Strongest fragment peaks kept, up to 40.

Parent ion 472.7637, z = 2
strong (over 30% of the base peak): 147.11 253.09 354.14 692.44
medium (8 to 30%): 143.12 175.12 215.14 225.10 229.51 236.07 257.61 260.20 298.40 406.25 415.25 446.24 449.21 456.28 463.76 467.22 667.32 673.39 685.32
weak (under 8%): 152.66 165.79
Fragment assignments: 147.11 (y(1) +K), 260.20 (y(2) +L), 692.44 (y(6)), 415.25 (y(7)++ +H), 253.09 (b(2) +DH), 354.14 (b(3) +T), 467.22 (b(4) +L), 685.32 (b(6) +FA), 406.25 (y(7)-H2O++), 449.21 (b(4)-H2O), 667.32 (b(6)-H2O), 225.10 (a(2)), 463.76 (prec-H2O++), 215.14 (int(TL))
Peptide: DHTLFALK
Posterior probability: 0.99
Lower-ranked matches: nothing close
PTMs: none | Chemical formula: C44H69N11O12 | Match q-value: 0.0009 | Measured neutral mass: 943.513 Da | Stretches of unproven order: F5-A6

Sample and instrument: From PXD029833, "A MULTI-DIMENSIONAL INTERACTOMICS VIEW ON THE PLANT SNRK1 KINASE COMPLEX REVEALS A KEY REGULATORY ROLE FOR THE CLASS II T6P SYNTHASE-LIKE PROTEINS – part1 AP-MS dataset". The sample originates from Arabidopsis thaliana. Protein cleavage by trypsin.